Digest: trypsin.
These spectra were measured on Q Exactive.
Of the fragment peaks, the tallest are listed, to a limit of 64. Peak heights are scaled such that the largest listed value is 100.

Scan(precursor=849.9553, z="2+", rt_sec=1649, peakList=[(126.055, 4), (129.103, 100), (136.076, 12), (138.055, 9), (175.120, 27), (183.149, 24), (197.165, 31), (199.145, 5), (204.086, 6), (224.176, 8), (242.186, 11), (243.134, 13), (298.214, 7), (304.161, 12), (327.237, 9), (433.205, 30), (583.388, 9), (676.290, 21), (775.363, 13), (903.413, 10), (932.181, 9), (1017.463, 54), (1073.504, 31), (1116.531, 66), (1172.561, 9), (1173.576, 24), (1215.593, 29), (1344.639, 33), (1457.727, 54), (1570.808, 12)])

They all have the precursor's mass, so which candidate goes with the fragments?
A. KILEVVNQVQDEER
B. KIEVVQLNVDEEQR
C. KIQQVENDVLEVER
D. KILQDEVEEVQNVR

Best fit: A

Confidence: high, 99%
Marked peaks: {"y1": 175.120, "int VV": 199.145, "b2-H2O": 224.176, "b2": 242.186, "int LE": 243.134, "y2": 304.161, "y3": 433.205, "b5": 583.388, "y5": 676.290, "y6": 775.363, "y7": 903.413, "y8": 1017.463, "y9": 1116.531, "y10": 1215.593, "y11": 1344.639, "y12": 1457.727, "y13": 1570.808}